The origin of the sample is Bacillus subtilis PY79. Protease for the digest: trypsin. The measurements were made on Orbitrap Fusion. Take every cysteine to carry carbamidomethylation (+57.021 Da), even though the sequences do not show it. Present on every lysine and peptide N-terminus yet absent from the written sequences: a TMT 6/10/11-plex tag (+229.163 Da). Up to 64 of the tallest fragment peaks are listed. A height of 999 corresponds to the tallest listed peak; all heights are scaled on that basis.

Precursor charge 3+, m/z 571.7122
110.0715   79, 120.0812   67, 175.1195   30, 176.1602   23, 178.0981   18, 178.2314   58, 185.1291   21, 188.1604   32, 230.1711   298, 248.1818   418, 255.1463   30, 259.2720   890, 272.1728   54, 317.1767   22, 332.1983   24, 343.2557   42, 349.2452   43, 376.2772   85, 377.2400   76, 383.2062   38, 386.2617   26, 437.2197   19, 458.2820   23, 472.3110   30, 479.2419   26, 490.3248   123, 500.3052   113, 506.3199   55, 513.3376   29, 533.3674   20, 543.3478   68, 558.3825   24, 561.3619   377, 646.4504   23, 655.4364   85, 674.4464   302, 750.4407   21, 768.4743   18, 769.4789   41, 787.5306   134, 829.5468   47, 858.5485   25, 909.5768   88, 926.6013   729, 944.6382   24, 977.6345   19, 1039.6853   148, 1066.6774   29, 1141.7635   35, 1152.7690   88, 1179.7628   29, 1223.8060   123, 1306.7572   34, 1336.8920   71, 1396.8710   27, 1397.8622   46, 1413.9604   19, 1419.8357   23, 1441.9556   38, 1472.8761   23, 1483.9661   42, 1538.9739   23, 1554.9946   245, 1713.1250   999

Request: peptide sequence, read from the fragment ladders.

With m/z 571.7122 and charge 3+, the precursor has a neutral mass of 1712.115 Da.

Starting from water plus a proton (19.018), the y series reads from the C-terminus:
y1 175.1195: +156.1017 = R
y2 272.1728: +97.0533 = P
y 829.5468: +557.3740 = a gap, left open
y 926.6013: +97.0545 = P
y 1039.6853: +113.0840 = L/I
y 1152.7690: +113.0837 = L/I
y 1223.8060: +71.0370 = A
y 1336.8920: +113.0860 = L/I
Step from the last y ion to MH+: 376.23 = F with the terminal +229.16

Start at 1.007 (a proton) and follow the b series from the N-terminus:
b1 377.2400: +376.2327 = F with the terminal +229.16
b2 490.3248: +113.0848 = L/I
b3 561.3619: +71.0371 = A
b4 674.4464: +113.0845 = L/I
b5 787.5306: +113.0842 = L/I
b 1441.9556: +654.4250 = a gap, left open
What is left from the last b ion to MH+ less water: 253.16 = a gap, perhaps P + R

Result: FLALLP[557.3740]PR, incomplete where a mass is shown. I and L are not distinguished.

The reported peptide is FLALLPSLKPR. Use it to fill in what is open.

557.3740 = SLK[TMT6plex] (calculated 557.374)
Whole peptide: calculated 1712.112 Da, measured 1712.115.

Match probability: 99%
Peak labels:
- immonium F, 120.0812
- y1, 175.1195
- whole tag, 230.1711
- y2-NH3, 255.1463
- y2, 272.1728
- a1, 349.2452
- b1, 377.2400
- b2-H2O, 472.3110
- b2, 490.3248
- a3, 533.3674
- b3-H2O, 543.3478
- internal SLK, 558.3825
- b3, 561.3619
- a4, 646.4504
- internal PSLK, 655.4364
- b4, 674.4464
- b5, 787.5306
- y5, 829.5468
- y6-NH3, 909.5768
- y6, 926.6013
- y7, 1039.6853
- y8, 1152.7690
- y9, 1223.8060
- y10, 1336.8920
- a9, 1413.9604
- b9, 1441.9556
- parent, 1713.1250